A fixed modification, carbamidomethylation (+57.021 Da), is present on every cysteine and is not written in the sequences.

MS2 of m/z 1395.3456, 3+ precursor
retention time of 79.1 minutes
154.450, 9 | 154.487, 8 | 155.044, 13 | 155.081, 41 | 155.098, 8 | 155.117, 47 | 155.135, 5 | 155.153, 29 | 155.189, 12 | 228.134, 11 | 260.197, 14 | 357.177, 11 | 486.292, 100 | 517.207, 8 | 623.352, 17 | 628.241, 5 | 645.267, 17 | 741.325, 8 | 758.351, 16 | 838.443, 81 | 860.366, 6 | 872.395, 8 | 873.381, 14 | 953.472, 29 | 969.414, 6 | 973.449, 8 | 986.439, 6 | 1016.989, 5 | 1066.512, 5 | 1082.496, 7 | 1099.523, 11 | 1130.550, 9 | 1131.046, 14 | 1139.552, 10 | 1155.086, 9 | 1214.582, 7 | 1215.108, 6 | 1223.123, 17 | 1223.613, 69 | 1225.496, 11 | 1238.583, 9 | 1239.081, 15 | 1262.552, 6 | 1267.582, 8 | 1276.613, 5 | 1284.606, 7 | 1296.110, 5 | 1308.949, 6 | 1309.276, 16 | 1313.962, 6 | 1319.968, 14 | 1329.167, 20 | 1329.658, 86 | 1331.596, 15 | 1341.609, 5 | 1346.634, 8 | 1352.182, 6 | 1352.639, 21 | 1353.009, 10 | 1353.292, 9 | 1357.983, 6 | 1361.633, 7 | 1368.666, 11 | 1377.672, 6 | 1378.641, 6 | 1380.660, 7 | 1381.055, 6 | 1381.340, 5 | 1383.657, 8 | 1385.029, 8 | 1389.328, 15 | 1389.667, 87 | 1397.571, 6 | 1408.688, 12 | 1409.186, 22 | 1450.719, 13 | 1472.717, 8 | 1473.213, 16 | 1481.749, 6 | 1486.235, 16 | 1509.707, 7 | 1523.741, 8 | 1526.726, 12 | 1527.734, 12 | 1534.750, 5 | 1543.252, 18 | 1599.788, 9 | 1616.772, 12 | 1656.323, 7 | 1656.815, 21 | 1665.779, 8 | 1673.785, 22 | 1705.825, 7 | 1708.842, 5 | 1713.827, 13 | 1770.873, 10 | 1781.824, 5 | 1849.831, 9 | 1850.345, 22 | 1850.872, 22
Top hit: LNECQLNNLNALEPDHRVESEGGLIQTWN(+0.98)SQHPELK
Estimated probability: 0.90
Modified residues: deamidation on N29; Chemical formula: C178H279N53O62S; Calculated monoisotopic mass: 4183.0029 Da; Explained intensity: 62%; Residues the ladder does not order: L1-N2, L12-E13, P14-D15, R17-E19, S20-E21, G22-L24, S30-Q31, P33-E34, L35-K36
Fragment matches:
* 228.13 = b2
* 260.20 = y2
* 357.18 = b3
* 486.29 = y4
* 517.21 = b4
* 623.35 = y5
* 628.24 = b5-NH3
* 645.27 = b5
* 741.33 = b6-NH3
* 758.35 = b6
* 838.44 = y7
* 872.40 = b7
* 953.47 = y8
* 969.41 = b8-NH3
* 986.44 = b8
* 1082.50 = b9-NH3
* 1099.52 = b9
* 1130.55 = b19++
* 1131.05 = b19++ M+1
* 1139.55 = y9
* 1155.09 = y20++
* 1215.11 = y21-NH3++
* 1223.61 = y21++
* 1238.58 = b21++
* 1239.08 = b21++ M+1
* 1267.58 = b11-NH3
* 1276.61 = y33+++
* 1284.61 = b11
* 1329.66 = y23++
* 1368.67 = y11
* 1380.66 = b12-NH3
* 1389.33 = prec-H2O+++
* 1389.67 = prec-NH3+++
* 1408.69 = b25++
* 1409.19 = b25++ M+1
* 1450.72 = y25++
* 1472.72 = b26++
* 1473.21 = b26++ M+1
* 1481.75 = y12
* 1486.24 = y26++
* 1509.71 = b13-NH3
* 1526.73 = b13
* 1527.73 = b13 M+1
* 1534.75 = y27-NH3++
* 1543.25 = y27++
* 1599.79 = y28++
* 1656.82 = y29++
* 1673.79 = b29++
* 1713.83 = y30++

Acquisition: Sample conditions: material: tempeh; extract: SDS lysate, S-Trap tryptic peptides. The proteins had been digested by trypsin. Precursors were fragmented using HCD; instrument: Orbitrap Exploris 480.